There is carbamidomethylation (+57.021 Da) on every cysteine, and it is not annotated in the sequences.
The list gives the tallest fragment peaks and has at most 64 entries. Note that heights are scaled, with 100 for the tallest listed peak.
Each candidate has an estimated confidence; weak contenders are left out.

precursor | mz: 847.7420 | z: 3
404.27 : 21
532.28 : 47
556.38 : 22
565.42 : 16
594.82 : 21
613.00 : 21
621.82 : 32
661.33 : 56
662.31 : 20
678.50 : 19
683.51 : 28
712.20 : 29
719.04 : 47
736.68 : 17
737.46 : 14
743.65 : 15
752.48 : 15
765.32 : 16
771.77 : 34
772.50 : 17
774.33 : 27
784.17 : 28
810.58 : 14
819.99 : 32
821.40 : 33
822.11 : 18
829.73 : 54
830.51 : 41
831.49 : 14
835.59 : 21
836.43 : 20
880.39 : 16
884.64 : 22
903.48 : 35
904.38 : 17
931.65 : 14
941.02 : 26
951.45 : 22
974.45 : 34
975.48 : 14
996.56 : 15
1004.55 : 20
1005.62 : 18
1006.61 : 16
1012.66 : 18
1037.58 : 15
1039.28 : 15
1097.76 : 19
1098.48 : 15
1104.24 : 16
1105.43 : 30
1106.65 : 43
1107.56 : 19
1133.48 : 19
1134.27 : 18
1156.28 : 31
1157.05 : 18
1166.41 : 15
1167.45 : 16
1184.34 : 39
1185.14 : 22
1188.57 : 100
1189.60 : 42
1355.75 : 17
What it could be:
1. MVVSTYQAASGAGAAAMAELEQQTR, 99%
Modifications: none; Cleavages seen: 16 of 24; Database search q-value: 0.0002; Protein's organism: Ceratopteris richardii; Observed mass: 2540.204 Da
Explained peaks:
404.27  y3
532.28  y4
661.33  y5
774.33  y6
903.48  y7
974.45  y8
1105.43  y9
752.48  y15++
1012.66  y20++
1106.65  y22++
1156.28  y23++
880.39  b8
951.45  b9
683.51  b15++
719.04  b16++
819.99  b18++
884.64  b19++
941.02  b20++
1133.48  b23++
1184.34  b24++
996.56  b21-H2O++
662.31  y5 13C
904.38  y7 13C
975.48  y8 13C

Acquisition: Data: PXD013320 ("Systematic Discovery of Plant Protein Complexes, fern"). The sample derives from Ceratopteris richardii. Recorded for this sample: run type: fraction series; material: frond extract; extract: native extract, size exclusion chromatography. Enzymatic digestion was performed using trypsin. What were the spectra measured on? Orbitrap Fusion. Fragment tolerance: 0.5 m/z.